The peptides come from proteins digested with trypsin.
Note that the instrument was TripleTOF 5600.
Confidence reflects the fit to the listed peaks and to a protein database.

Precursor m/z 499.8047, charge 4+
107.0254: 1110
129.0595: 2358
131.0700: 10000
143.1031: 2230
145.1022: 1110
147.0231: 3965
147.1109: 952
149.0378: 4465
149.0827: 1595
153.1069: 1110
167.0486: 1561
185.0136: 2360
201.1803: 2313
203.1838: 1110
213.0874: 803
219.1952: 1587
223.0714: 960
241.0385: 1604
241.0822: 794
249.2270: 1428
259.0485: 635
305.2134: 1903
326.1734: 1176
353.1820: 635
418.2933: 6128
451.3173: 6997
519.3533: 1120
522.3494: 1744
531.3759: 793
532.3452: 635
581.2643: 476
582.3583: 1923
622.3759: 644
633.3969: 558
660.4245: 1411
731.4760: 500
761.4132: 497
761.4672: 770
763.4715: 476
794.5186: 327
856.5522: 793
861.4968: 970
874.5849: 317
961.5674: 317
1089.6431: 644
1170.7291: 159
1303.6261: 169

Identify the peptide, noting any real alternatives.
[iTRAQ8plex]-ITVNEVELLVMK[iTRAQ8plex]
P(correct): 0.99

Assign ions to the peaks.
whole tag (305.2134); b1 (418.2933); y1 (451.3173); b2 (519.3533); y2 (582.3583); y4 (794.5186); b5 (861.4968)